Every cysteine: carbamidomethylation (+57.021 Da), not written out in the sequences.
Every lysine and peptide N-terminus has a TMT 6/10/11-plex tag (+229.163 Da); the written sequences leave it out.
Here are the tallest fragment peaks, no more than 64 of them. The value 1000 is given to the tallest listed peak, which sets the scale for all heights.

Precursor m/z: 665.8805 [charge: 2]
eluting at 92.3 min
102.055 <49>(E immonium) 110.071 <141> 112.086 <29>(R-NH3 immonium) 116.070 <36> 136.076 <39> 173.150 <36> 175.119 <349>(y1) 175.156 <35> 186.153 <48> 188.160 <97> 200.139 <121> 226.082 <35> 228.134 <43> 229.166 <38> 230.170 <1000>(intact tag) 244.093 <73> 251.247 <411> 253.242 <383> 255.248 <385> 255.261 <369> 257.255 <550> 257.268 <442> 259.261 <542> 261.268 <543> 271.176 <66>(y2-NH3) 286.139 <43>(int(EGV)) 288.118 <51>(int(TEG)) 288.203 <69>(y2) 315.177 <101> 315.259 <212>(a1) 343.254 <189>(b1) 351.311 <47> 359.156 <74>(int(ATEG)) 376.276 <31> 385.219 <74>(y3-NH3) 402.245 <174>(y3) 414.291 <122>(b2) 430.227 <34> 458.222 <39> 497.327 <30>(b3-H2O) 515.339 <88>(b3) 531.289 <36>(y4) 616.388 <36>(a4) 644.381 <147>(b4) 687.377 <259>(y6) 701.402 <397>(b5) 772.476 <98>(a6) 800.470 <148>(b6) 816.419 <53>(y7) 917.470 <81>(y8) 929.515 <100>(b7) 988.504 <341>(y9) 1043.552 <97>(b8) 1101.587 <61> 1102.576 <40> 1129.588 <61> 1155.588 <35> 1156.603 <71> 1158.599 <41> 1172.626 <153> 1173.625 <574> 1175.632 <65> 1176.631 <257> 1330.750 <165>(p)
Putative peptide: IATEGVENIR
How sure: almost certain
Modifications: only the fixed ones
Monoisotopic mass: 1329.7455 Da
Intensity explained: 43%
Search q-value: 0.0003
Order not shown by the fragments: none

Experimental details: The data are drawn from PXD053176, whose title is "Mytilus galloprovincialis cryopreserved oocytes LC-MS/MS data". Taxon: Mytilus galloprovincialis. Conditions of this sample: material: oocytes; multiplexed conditions: seawater control, DMSO 1.5 M, ethylene glycol 1.5 M, each cryoprotectant with flash freezing or monitored slow freezing; fraction: 3. The proteins were cleaved with trypsin. Spectra were acquired on LTQ Orbitrap Elite.